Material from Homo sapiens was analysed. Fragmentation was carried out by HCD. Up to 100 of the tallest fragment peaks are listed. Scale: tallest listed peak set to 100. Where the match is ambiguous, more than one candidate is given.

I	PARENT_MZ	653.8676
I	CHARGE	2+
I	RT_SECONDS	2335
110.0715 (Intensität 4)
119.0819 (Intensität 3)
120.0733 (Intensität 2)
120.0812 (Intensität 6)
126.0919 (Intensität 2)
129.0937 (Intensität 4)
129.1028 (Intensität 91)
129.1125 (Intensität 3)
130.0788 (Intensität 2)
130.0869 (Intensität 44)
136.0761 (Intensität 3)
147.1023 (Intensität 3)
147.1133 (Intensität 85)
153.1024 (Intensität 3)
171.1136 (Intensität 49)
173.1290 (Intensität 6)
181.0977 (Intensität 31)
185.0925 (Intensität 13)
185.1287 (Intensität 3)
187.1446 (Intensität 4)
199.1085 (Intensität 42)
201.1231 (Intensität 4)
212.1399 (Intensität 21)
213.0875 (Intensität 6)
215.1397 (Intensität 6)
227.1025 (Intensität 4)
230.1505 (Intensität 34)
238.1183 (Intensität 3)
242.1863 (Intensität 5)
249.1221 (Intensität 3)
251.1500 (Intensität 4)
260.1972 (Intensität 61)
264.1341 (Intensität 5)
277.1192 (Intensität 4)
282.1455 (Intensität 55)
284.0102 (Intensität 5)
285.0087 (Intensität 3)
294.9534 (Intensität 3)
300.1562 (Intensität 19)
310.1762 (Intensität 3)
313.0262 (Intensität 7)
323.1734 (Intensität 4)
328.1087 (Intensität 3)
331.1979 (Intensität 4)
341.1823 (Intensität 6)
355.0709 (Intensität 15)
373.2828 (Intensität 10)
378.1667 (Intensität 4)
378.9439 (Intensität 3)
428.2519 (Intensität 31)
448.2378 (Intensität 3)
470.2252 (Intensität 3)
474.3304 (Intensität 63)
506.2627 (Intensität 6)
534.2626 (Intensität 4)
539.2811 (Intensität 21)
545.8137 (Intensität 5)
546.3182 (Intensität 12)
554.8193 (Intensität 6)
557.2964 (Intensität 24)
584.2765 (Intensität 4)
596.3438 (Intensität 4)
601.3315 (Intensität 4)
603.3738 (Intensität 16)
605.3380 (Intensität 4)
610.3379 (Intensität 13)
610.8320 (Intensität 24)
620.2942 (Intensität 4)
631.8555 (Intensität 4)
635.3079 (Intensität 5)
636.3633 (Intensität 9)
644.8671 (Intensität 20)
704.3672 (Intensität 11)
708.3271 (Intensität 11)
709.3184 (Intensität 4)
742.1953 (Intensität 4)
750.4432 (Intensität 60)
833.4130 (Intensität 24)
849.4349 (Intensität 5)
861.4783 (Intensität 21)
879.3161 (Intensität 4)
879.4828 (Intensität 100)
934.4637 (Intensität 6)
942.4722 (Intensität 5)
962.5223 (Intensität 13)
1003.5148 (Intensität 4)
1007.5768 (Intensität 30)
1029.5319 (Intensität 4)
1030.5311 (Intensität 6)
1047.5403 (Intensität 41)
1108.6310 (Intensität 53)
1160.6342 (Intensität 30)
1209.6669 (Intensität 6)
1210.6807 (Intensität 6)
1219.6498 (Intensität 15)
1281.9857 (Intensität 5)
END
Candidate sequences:
#1 PTTKEFETLIK | 0.99
PTMs: none
Calculated mass: 1305.7180 Da
Explained intensity: 80%
Bonds covered: 10 of 10
Neutral mass: 1305.721 Da
Fragment matches: {"y1+": 147.11, "y2+": 260.20, "y3+": 373.28, "y4+": 474.33, "y5+": 603.37, "y6+": 750.44, "y7+": 879.48, "y8+": 1007.58, "y9+": 1108.63, "y9++": 554.82, "y10+": 1209.67, "y10++": 605.34, "b2+": 199.11, "b3+": 300.16, "b4+": 428.25, "b5+": 557.30, "b6+": 704.37, "b7+": 833.41, "b8+": 934.46, "b9+": 1047.54, "b10+": 1160.63, "y1-H2O+": 129.10, "y1-NH3+": 130.09, "y2-H2O+": 242.19, "y7-H2O+": 861.48, "y9-H2O++": 545.81, "y10-H2O++": 596.34, "b2-H2O+": 181.10, "b3-H2O+": 282.15, "b5-H2O+": 539.28, "b9-H2O+": 1029.53, "a2+": 171.11, "prec-H2O++": 644.87, "internal TL-CO": 187.14, "internal TK-H2O": 212.14, "internal TL": 215.14, "internal TK": 230.15, "internal EF-CO": 249.12, "internal EF": 277.12, "internal TTK": 331.20, "internal FET": 378.17, "internal TKEF": 506.26, "immonium F": 120.08, "y10+ iso1": 1210.68}